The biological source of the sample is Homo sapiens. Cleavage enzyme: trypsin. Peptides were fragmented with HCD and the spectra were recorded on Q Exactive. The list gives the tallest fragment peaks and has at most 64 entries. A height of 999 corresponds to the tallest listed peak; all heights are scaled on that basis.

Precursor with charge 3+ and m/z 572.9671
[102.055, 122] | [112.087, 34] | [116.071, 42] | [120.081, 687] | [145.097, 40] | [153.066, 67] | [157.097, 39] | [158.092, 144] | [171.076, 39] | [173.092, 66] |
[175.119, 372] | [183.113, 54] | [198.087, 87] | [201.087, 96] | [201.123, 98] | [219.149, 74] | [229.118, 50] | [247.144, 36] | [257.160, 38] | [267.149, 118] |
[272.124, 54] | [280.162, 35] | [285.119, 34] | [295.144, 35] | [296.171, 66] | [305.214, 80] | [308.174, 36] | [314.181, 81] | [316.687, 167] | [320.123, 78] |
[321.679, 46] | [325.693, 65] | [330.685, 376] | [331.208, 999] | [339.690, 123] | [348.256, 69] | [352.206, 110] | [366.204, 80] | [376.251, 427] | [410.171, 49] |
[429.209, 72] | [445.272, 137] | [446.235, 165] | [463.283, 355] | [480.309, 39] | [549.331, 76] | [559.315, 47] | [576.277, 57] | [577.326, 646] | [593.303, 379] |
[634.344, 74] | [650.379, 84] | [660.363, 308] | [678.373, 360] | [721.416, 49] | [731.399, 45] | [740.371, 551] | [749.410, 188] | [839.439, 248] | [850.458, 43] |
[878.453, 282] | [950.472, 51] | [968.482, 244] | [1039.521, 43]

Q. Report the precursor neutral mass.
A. 1715.879 Da, where the mass equals 3 times (m/z − 1.00728).

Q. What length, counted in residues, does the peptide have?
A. Number of residues: 13.

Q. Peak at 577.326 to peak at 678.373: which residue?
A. The gap amounts to 101.047; the matching residue is threonine (T) at residue mass 101.048.

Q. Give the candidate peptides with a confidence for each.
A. (tmtpro)-ASNTAEVFFDGVR - 0.99

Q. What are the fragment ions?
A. 102.055 [Imm-E], 112.087 [Imm-R-NH3], 120.081 [Imm-F], 145.097 [int. TA-CO], 157.097 [int. GV], 158.092 [y1-NH3], 173.092 [int. TA], 175.119 [y1], 201.087 [int. AE], 201.123 [int. EV-CO], 219.149 [int. VF-CO], 229.118 [int. EV], 247.144 [int. VF], 257.160 [y2-NH3], 267.149 [int. FF-CO], 272.124 [int. DGV], 295.144 [int. FF], 305.214 [intact tag], 314.181 [y3-NH3], 320.123 [int. FDG], 331.208 [y3], 348.256 [a1], 376.251 [b1], 410.171 [int. FFD], 429.209 [y4-NH3], 445.272 [b2-H2O], 446.235 [y4], 463.283 [b2], 549.331 [a3], 559.315 [b3-H2O], 576.277 [y5-NH3], 577.326 [b3], 593.303 [y5], 650.379 [a4], 660.363 [b4-H2O], 678.373 [b4], 721.416 [a5], 731.399 [b5-H2O], 740.371 [y6], 749.410 [b5], 839.439 [y7], 850.458 [a6], 878.453 [b6], 950.472 [y8-H2O], 968.482 [y8], 1039.521 [y9]

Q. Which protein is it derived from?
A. Very long-chain specific acyl-CoA dehydrogenase, mitochondrial (ACADVL, P49748), residues 304 to 316.

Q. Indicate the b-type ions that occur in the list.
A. b1, b2, b3, b4, b5 and b6.